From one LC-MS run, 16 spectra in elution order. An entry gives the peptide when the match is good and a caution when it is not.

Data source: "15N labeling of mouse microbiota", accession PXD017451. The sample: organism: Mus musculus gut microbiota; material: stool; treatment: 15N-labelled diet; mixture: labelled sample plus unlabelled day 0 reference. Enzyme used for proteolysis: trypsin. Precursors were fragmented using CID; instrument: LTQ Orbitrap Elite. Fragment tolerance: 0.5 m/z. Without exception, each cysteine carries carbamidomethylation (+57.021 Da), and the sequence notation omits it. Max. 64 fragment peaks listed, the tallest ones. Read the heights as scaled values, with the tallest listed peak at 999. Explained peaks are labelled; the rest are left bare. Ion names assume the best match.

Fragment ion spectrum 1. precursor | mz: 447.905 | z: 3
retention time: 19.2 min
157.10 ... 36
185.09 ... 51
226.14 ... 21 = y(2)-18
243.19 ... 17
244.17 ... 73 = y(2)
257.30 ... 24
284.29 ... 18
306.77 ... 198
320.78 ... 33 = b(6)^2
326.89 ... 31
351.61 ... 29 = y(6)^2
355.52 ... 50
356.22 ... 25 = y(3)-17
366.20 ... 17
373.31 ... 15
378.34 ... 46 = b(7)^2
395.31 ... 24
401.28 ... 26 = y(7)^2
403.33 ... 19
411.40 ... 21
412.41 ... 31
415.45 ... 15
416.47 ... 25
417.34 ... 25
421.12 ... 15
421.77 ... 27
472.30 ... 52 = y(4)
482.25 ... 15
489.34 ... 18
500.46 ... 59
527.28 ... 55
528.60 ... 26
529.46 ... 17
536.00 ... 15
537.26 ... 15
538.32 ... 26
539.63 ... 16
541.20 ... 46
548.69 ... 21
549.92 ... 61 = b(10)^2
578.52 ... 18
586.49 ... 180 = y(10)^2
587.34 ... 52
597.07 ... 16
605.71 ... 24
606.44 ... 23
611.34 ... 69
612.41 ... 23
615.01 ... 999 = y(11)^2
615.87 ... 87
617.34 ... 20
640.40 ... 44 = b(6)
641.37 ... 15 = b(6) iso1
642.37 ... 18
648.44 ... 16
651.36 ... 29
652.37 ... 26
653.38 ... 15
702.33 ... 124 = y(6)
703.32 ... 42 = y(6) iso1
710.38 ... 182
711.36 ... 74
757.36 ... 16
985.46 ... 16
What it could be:
1) IGDRVVN[Deamidated]DVEPK 99%
Modifications: deamidation on N7; Calculated monoisotopic mass: 1340.6936 Da; Cleavages seen: 7 of 11; Order not fixed by the main ion series: D3-V5, V9-E10, P11-K12

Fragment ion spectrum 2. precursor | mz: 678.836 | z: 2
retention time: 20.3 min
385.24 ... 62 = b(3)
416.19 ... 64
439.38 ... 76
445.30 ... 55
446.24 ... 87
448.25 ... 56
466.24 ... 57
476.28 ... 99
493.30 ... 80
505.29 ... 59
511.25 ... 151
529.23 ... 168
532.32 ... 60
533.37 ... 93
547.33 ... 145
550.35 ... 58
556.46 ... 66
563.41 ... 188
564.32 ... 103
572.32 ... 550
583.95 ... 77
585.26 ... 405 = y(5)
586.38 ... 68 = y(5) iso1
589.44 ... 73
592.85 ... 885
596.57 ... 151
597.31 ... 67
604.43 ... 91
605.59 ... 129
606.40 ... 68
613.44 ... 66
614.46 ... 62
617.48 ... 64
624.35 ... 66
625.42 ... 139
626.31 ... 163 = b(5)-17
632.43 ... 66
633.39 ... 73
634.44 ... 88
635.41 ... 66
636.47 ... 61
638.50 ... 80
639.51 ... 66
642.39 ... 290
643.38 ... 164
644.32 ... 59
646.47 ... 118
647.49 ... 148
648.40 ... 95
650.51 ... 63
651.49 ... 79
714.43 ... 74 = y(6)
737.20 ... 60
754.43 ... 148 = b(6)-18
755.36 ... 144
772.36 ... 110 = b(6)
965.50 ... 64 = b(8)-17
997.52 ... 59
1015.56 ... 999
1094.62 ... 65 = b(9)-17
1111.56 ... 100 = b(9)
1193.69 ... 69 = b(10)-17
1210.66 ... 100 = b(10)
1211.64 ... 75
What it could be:
1) QKQEEEPLEVQ 99%
Modifications: none; Calculated monoisotopic mass: 1355.6569 Da; Cleavages seen: 5 of 10; Termini: one end was not made by the enzyme; Order not fixed by the main ion series: Q1-Q3, P7-E9

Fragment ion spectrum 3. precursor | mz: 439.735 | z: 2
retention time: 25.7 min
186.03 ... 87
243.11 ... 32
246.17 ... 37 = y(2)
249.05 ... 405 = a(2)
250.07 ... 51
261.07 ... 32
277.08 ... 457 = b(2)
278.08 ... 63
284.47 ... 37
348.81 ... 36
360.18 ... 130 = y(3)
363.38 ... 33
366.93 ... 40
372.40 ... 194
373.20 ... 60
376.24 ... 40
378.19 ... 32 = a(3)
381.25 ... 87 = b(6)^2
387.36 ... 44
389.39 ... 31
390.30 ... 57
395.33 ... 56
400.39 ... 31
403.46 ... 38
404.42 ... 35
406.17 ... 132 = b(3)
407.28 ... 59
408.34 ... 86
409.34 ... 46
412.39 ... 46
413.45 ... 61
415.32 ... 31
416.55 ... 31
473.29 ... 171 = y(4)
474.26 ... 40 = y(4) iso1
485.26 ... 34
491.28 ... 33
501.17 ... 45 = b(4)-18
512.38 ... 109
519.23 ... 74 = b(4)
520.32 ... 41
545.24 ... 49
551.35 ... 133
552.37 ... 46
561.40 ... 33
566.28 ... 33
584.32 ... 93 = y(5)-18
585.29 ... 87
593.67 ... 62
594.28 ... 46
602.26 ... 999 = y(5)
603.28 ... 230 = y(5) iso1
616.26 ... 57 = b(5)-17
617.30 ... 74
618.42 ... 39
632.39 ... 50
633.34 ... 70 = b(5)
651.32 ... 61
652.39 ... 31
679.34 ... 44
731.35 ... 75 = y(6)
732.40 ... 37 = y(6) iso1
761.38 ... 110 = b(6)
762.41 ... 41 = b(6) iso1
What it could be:
1) FEEINKV 99%
Modifications: none; Calculated monoisotopic mass: 877.4545 Da; Cleavages seen: 6 of 6; Termini: one end was not made by the enzyme; Order not fixed by the main ion series: none

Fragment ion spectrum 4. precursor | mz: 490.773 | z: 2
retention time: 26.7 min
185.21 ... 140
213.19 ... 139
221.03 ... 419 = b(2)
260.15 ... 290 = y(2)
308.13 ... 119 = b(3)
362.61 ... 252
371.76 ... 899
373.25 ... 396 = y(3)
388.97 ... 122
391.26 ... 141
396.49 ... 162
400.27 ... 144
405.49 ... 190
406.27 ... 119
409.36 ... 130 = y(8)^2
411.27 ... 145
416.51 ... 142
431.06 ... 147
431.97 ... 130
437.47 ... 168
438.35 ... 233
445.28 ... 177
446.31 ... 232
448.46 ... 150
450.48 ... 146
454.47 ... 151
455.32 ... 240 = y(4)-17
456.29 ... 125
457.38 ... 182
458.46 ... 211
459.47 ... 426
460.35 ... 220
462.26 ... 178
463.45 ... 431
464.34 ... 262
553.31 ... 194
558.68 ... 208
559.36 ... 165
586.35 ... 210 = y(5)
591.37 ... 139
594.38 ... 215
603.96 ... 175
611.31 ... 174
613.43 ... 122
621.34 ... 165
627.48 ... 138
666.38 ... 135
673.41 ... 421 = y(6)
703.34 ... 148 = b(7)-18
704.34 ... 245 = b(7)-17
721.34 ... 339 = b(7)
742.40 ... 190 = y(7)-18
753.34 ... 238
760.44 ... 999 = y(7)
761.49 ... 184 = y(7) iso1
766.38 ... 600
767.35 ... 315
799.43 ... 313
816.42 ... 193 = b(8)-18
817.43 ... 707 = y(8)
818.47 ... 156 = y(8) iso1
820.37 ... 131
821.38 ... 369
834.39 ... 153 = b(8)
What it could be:
1) YGSSNVLLK 99%
Modifications: none; Calculated monoisotopic mass: 979.5338 Da; Cleavages seen: 7 of 8; Termini: one end was not made by the enzyme; Order not fixed by the main ion series: N5-V6

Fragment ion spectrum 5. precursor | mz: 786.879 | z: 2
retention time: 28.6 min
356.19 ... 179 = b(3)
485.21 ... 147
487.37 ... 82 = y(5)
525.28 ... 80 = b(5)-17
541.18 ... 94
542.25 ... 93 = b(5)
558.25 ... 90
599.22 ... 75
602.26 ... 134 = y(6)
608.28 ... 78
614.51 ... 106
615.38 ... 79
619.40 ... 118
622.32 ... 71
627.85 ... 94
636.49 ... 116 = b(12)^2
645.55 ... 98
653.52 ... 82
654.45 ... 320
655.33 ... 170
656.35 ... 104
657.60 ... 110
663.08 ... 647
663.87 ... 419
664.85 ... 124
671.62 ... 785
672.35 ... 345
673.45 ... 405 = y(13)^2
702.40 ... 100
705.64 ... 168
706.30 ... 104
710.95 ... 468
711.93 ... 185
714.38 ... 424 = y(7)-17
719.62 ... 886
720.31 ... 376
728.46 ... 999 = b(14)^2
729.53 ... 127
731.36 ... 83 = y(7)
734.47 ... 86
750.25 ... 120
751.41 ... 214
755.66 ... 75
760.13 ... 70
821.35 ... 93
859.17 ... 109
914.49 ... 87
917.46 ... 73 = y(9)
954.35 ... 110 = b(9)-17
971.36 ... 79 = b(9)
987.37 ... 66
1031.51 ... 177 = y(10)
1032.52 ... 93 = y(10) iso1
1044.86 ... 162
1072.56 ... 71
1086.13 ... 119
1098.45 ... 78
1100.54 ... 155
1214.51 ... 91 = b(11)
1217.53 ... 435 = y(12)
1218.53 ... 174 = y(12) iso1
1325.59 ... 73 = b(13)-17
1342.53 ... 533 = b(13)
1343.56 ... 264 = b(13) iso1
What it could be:
1) NLQGENEGEDKGAIV 99%
Modifications: none; Calculated monoisotopic mass: 1571.7427 Da; Cleavages seen: 11 of 14; Termini: one end was not made by the enzyme; Order not fixed by the main ion series: N1-L2, G4-E5, E7-G8

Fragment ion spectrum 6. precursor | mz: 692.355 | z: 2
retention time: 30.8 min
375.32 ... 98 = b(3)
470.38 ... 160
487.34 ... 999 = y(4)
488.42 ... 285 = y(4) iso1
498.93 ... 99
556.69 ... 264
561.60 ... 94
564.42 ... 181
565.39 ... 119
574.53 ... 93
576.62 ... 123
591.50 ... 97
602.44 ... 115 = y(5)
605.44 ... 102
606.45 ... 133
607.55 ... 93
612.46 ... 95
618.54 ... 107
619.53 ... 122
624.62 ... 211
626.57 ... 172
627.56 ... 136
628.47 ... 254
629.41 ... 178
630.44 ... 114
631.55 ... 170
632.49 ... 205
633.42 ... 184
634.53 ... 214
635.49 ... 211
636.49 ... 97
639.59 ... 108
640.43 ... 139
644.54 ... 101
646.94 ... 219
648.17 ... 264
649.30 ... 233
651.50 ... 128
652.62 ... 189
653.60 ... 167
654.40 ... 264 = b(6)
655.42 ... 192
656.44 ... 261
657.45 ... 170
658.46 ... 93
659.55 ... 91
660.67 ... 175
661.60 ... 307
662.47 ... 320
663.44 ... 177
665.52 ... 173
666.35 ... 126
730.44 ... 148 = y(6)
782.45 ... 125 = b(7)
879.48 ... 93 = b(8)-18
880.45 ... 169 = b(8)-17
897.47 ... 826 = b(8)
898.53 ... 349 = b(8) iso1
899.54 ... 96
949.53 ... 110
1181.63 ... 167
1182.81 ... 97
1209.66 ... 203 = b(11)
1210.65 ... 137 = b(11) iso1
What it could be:
1) NFLAGEKDNVVR with a sodium ion in place of a proton (+21.982 Da) (unlocalised) 90%

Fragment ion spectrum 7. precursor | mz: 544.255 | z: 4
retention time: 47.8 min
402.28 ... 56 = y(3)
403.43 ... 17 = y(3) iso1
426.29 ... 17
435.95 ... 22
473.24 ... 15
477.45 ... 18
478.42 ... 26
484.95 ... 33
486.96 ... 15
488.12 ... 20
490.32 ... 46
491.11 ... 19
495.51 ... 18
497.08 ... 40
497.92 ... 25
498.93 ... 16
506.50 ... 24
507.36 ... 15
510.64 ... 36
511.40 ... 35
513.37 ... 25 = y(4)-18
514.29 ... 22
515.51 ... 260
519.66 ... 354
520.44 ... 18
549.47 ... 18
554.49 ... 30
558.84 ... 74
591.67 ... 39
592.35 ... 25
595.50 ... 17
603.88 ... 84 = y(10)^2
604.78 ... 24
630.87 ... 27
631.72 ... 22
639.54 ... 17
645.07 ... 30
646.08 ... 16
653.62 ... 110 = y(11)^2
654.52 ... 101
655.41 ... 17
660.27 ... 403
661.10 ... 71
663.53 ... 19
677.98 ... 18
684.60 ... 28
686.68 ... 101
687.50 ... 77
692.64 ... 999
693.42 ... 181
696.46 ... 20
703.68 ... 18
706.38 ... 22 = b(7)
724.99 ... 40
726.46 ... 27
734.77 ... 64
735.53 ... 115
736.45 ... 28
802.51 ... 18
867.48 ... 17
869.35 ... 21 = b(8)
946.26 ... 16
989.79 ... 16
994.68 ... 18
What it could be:
1) VPSGTTYYVVNPDNNENLR with a sodium ion in place of a proton (+21.982 Da); the site is not settled 40%

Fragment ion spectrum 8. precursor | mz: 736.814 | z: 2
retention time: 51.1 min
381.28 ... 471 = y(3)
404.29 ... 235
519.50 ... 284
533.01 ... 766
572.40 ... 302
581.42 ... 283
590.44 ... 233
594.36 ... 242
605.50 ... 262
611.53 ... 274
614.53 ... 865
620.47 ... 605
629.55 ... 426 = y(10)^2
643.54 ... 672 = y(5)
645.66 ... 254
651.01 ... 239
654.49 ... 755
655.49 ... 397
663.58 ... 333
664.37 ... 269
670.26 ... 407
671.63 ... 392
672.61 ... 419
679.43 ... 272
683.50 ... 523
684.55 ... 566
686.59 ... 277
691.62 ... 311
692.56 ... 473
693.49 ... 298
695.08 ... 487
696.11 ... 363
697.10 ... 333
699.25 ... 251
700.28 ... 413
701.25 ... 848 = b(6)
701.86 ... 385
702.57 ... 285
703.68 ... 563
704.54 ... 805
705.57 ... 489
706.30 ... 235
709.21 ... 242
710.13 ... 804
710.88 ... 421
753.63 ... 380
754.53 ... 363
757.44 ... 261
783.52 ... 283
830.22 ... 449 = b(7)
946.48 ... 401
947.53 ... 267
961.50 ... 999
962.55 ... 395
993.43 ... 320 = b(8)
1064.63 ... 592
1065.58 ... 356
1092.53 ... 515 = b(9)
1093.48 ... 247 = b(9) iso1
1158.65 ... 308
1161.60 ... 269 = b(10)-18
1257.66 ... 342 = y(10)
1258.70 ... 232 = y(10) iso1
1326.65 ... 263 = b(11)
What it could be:
1) SQSDNFEYVSFK and a sodium ion in place of a proton (+21.982 Da), position not fixed by the fragments 90%

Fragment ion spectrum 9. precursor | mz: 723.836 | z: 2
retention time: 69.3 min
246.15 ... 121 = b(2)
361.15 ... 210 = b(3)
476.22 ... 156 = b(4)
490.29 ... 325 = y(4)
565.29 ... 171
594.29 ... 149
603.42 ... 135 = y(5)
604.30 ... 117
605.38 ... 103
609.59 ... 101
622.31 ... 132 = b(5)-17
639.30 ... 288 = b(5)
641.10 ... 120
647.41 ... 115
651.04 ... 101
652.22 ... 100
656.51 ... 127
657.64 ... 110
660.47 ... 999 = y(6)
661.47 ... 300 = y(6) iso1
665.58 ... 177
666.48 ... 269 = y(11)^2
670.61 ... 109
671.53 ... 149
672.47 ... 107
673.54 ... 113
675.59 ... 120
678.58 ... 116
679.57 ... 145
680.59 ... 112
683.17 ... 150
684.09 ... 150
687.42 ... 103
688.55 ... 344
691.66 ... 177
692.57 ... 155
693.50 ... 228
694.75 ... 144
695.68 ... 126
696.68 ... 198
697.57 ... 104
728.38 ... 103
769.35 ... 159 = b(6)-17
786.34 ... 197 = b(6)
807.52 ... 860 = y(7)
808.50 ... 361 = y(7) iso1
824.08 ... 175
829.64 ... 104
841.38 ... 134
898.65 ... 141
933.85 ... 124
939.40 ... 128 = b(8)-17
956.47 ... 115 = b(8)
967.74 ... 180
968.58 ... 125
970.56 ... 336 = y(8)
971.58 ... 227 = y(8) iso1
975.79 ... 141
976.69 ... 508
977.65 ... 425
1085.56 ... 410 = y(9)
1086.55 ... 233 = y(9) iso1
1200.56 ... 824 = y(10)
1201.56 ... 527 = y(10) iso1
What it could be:
1) NMDDYFGLETLK with an M+1 precursor 99%
Modifications: none; Calculated monoisotopic mass: 1444.6544 Da; Cleavages seen: 8 of 11; Order not fixed by the main ion series: E9-K12

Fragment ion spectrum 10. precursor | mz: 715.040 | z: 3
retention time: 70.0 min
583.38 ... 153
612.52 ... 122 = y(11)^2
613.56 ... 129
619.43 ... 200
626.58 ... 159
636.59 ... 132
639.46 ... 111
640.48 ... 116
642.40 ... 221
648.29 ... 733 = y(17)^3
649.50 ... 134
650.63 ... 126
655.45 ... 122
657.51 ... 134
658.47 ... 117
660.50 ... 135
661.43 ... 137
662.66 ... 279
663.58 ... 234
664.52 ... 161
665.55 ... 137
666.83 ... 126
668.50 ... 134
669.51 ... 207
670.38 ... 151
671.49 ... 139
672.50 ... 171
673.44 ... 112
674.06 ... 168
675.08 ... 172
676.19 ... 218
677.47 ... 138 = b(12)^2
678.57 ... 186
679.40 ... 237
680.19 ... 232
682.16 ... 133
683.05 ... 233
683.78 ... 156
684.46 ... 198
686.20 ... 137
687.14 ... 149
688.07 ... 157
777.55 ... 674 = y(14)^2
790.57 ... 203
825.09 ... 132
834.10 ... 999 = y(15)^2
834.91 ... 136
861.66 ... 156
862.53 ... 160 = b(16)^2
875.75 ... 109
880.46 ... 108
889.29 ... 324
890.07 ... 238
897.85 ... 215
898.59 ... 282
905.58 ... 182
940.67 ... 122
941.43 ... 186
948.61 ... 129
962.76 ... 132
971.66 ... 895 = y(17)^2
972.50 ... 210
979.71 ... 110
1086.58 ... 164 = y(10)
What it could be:
1) VTFQLNDTHPTVAVAELMR with an M+1 precursor 99%
Modifications: none; Calculated monoisotopic mass: 2141.0939 Da; Cleavages seen: 7 of 18; Order not fixed by the main ion series: V1-T2, F3-Q4, N6-T8, P10-V12, A13-E16, L17-R19

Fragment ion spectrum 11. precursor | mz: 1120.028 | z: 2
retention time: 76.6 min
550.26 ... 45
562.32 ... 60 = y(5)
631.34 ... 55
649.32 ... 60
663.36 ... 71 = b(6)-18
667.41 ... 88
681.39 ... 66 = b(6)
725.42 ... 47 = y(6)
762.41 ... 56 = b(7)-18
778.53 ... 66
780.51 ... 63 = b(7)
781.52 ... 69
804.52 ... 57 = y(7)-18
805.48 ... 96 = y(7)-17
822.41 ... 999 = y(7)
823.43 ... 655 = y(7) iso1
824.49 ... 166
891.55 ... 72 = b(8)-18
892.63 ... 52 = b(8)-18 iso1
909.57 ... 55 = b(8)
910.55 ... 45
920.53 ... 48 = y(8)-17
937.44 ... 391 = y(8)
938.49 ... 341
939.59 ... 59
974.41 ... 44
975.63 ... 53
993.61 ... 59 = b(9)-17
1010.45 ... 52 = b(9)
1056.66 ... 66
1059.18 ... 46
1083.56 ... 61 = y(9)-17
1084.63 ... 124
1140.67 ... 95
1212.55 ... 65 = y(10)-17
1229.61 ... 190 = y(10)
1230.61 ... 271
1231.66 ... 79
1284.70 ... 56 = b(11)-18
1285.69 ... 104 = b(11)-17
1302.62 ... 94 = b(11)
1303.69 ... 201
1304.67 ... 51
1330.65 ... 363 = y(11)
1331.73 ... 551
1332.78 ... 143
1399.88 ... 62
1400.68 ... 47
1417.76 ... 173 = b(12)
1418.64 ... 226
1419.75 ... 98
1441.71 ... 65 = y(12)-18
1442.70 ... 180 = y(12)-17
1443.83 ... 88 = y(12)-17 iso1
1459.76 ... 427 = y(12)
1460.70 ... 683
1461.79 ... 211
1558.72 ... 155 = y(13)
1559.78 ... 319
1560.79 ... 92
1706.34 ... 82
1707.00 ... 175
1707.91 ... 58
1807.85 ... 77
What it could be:
1) IN[Deamidated]GFTFVETEYDPYTNTVK 60%

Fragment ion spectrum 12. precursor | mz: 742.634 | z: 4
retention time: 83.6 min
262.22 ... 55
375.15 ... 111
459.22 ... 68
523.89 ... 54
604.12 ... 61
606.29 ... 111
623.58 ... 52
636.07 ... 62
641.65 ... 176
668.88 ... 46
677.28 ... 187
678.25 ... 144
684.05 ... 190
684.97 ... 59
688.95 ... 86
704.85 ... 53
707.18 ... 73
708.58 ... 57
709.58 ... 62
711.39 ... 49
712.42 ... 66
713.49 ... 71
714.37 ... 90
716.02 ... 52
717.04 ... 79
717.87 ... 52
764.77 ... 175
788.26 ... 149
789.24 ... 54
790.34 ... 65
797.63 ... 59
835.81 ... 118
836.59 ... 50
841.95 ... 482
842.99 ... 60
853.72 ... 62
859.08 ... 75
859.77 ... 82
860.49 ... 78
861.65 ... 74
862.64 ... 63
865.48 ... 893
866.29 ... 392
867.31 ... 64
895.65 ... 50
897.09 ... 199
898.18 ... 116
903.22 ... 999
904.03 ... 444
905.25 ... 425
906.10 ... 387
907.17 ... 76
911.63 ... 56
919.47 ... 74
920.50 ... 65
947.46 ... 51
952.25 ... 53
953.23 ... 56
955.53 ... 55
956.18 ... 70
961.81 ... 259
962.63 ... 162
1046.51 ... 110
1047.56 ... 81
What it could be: no confident match

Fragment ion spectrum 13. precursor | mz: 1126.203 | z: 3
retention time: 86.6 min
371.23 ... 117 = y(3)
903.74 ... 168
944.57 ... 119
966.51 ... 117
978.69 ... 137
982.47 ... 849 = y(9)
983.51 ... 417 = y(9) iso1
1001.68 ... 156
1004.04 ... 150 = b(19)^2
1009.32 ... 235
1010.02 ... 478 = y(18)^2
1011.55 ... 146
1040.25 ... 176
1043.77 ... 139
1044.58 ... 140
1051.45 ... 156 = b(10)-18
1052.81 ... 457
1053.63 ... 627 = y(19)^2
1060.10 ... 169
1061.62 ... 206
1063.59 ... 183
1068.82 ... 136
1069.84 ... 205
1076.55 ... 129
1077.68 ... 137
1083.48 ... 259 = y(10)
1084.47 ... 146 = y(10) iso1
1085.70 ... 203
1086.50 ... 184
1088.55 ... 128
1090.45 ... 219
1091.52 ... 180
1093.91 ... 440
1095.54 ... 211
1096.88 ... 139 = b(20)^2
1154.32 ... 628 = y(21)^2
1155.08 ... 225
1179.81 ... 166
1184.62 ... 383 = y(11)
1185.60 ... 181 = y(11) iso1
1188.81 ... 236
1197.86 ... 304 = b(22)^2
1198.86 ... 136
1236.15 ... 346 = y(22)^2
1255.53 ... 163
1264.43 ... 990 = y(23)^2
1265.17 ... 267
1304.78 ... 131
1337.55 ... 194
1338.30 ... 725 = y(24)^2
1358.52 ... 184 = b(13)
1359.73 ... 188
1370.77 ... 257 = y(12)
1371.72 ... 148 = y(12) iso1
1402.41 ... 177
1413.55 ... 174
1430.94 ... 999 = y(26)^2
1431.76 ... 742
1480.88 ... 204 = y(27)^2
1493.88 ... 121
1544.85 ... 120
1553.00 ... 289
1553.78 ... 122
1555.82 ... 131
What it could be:
1) GLMDVGEFGYAMSPDLHN[Deamidated]AWTTPGQITDVPR 75%
2) GLMDVGEFGYAMSPDLHNAWTTPGQITDVPR with an M+1 precursor 5%
3) GLMDVGEFGYAMSPDLHNAWTTPGQ[Deamidated]ITDVPR 5%
Either deamidation, or the instrument picked a heavier isotope.

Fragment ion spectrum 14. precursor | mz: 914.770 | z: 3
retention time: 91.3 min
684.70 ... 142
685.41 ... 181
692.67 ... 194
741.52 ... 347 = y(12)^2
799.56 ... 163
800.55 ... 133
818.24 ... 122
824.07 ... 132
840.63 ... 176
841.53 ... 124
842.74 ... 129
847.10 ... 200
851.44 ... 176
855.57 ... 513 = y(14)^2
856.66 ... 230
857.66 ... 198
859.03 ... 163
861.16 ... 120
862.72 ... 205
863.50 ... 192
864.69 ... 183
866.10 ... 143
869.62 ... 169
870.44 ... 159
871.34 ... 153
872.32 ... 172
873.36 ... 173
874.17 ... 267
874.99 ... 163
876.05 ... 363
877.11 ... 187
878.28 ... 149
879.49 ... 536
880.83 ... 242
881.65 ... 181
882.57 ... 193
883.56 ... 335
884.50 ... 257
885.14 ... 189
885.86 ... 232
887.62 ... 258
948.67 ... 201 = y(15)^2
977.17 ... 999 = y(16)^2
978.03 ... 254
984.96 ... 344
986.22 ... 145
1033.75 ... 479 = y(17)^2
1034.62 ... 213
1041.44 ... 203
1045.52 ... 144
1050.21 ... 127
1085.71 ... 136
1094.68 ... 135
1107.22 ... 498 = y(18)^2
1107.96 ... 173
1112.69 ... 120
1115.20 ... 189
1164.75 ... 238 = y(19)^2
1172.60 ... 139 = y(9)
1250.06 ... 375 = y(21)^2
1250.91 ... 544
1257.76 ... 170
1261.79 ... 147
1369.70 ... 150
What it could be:
1) NGAGNDFLGWIDLPVDYDKEEFAR with an M+1 precursor 90%
Modifications: none; Calculated monoisotopic mass: 2740.2769 Da; Cleavages seen: 9 of 23; Order not fixed by the main ion series: N1-A3, G4-N5, I11-D12, L13-V15, D16-R24

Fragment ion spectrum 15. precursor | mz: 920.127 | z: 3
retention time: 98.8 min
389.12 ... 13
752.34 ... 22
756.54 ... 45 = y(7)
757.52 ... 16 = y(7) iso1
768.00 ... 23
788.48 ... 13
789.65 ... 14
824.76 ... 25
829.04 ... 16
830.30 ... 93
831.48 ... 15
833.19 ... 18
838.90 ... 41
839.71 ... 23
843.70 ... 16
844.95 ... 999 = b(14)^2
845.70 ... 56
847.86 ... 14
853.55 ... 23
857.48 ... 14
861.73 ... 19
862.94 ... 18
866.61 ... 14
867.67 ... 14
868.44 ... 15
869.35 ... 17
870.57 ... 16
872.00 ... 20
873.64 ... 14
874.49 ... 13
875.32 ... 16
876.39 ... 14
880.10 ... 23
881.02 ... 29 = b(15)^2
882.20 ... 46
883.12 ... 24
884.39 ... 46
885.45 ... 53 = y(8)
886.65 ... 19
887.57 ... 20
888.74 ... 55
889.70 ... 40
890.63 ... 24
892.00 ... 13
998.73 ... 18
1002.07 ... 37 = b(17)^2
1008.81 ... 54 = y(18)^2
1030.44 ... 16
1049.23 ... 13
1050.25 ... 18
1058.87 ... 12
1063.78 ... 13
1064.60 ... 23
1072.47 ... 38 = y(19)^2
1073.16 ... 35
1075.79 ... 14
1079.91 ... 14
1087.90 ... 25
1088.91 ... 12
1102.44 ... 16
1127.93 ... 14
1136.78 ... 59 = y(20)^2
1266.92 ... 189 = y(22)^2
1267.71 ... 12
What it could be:
1) ILPYQQGDFEALYEALEGNPVTIR, carrying a sodium ion in place of a proton (+21.982 Da) at an undetermined site 40%

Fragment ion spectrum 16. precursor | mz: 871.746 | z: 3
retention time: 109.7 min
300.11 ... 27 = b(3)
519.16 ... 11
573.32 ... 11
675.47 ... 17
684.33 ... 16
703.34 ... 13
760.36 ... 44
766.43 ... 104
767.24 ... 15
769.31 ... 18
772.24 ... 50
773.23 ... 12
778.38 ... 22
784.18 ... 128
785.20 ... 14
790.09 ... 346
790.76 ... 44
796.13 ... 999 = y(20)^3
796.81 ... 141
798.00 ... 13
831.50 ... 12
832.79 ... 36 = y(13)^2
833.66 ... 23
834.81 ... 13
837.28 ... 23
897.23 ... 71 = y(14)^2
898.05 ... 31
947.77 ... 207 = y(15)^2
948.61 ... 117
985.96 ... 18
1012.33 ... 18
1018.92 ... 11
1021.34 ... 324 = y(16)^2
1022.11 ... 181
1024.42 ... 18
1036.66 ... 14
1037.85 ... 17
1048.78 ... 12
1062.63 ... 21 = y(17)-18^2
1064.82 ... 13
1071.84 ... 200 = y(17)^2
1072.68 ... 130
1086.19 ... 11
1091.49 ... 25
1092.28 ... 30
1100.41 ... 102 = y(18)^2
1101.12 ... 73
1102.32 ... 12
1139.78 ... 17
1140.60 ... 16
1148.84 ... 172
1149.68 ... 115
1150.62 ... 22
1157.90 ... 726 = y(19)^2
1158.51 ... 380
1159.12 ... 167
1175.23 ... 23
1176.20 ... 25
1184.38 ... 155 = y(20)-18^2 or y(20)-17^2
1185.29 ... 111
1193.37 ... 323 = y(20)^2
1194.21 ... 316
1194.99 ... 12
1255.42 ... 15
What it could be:
1) DLAN[Deamidated]GTFTEQEIQEFVDHFIMK 45%
2) DLANGTFTEQEIQ[Deamidated]EFVDHFIMK 30%
3) DLANGTFTEQ[Deamidated]EIQEFVDHFIMK 20%
The peaks do not settle the modification site.